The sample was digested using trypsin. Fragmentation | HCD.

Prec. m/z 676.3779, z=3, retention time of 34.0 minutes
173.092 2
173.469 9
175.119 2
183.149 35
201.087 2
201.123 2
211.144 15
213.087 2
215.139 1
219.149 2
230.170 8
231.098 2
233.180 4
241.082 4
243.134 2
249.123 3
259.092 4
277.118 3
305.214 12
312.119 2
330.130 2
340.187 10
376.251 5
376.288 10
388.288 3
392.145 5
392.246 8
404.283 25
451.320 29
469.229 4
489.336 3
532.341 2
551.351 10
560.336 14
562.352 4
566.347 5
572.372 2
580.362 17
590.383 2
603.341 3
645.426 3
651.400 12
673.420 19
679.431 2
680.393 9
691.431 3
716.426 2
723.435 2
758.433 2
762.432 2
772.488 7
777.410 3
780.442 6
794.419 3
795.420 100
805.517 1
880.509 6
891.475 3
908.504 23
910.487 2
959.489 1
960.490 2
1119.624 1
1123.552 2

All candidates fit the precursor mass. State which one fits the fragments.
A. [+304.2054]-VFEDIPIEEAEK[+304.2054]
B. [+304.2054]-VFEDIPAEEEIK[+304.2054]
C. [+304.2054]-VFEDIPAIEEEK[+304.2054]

Choose A, [+304.2054]-VFEDIPIEEAEK[+304.2054]. Compare the matched b and y ions: 10 for A, 7 for B and 8 for C.

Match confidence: very high
Ions assigned:
795.420: b4
183.149: internal-IP-CO
451.320: y1
404.283: b1
908.504: b5
580.362: y2
211.144: internal-IP
651.400: y3
305.214: cleaved tag
551.351: b2
340.187: internal-PIE
376.288: a1
680.393: b3
780.442: y4
880.509: a5
392.145: internal-FED
469.229: internal-PIEE
241.082: internal-EE-H2O
562.352: y2-H2O
259.092: internal-EE
277.118: internal-FE
891.475: y5-H2O
249.123: internal-FE-CO
777.410: b4-H2O
231.098: internal-EE-CO
762.432: y4-H2O
312.119: internal-EEA-H2O
201.087: internal-EA
173.092: internal-EA-CO
243.134: internal-IE
330.130: internal-EEA
1119.624: y7
215.139: internal-IE-CO